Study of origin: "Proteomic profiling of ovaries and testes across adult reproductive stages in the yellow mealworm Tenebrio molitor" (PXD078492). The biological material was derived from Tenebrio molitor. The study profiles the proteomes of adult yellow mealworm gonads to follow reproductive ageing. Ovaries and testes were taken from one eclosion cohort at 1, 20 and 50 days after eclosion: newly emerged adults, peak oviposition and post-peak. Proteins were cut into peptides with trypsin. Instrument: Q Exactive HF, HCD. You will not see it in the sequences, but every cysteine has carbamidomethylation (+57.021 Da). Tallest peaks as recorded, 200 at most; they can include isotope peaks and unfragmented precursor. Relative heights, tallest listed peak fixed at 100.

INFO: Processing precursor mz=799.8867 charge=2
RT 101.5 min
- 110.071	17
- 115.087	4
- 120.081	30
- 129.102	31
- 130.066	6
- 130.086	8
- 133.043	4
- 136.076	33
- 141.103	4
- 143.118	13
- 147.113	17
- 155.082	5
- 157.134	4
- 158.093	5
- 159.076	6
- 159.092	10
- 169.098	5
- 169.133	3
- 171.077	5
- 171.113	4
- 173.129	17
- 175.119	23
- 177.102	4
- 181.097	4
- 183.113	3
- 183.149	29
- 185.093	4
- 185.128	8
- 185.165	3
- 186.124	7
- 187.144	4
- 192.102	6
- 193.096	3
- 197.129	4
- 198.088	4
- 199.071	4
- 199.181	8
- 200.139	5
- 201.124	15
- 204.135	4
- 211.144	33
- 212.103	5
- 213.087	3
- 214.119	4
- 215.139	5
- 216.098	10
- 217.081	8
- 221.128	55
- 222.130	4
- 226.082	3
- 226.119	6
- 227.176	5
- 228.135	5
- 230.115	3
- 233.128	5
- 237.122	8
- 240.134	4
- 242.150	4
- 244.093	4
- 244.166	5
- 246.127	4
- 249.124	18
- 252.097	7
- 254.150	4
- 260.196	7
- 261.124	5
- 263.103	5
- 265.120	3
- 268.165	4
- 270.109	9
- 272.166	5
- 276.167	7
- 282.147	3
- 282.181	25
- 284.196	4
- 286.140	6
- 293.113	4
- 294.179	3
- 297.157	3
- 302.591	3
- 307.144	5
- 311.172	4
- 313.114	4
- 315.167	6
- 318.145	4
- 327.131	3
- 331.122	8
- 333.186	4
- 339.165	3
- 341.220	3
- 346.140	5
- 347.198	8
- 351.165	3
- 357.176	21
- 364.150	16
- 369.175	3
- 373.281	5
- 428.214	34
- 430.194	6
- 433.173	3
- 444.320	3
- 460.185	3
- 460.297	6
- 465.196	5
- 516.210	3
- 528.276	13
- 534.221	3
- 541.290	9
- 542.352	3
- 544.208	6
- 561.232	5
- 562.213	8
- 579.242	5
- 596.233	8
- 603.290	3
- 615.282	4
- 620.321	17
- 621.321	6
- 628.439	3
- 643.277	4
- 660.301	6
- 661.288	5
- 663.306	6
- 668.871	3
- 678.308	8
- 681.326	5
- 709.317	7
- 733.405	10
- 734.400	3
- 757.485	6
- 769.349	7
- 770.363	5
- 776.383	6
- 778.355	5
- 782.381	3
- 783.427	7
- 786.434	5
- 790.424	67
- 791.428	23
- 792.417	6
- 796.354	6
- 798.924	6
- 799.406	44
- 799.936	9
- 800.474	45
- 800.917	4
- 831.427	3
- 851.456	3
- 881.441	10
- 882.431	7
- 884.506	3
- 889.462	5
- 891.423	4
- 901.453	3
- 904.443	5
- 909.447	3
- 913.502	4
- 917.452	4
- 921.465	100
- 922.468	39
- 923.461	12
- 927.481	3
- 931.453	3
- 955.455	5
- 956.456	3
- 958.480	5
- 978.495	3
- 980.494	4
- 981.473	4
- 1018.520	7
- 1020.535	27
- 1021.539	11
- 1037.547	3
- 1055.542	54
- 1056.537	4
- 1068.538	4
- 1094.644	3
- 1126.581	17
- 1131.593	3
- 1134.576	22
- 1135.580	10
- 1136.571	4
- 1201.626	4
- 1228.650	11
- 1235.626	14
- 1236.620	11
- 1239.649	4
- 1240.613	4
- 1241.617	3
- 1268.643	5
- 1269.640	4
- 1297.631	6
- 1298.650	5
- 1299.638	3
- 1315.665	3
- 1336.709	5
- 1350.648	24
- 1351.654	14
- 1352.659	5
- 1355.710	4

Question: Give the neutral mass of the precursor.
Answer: Applying (m/z − 1.00728) × 2 yields 1597.759 Da.

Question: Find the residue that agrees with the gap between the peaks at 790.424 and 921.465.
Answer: Subtraction gives 131.041, which matches the residue mass of methionine (M) (131.040).

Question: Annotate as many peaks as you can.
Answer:
m/z 175.119: y1 +R
m/z 276.167: y2 +T
m/z 620.321: y5 +CIA
m/z 733.405: y6 +L
m/z 790.424: y7 +G
m/z 921.465: y8 +M
m/z 1020.535: y9 +V
m/z 1134.576: y10 +N
m/z 1235.626: y11 +T
m/z 1350.648: y12 +D
m/z 249.124: b2 +TF
m/z 364.150: b3 +D
m/z 465.196: b4 +T
m/z 579.242: b5 +N
m/z 678.308: b6 +V
m/z 158.093: y1-NH3
m/z 603.290: y5-NH3
m/z 904.443: y8-NH3
m/z 346.140: b3-H2O
m/z 561.232: b5-H2O
m/z 562.213: b5-NH3
m/z 660.301: b6-H2O
m/z 661.288: b6-NH3
m/z 221.128: a2
m/z 143.118: GL-CO internal
m/z 157.134: IA-CO internal
m/z 171.113: GL internal
m/z 185.128: IA internal
m/z 186.124: NV-CO internal
m/z 198.088: TN-H2O internal
m/z 199.071: DT-H2O internal
m/z 214.119: NV internal
m/z 216.098: TN internal
m/z 217.081: DT internal
m/z 263.103: FD internal
m/z 297.157: TNV-H2O internal
m/z 313.114: DTN-H2O internal
m/z 315.167: TNV internal
m/z 331.122: DTN internal
m/z 430.194: DTNV internal
m/z 120.081: Imm-F
m/z 133.043: Imm-C(cam)
m/z 222.130: a2 isotope
m/z 621.321: y5 isotope
m/z 791.428: y7 isotope
m/z 922.468: y8 isotope
m/z 1021.539: y9 isotope
m/z 1135.580: y10 isotope
m/z 1236.620: y11 isotope
m/z 1351.654: y12 isotope
m/z 1352.659: y12 2nd isotope

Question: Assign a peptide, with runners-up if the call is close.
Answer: TFDTNVMGLCIATR, probability 0.99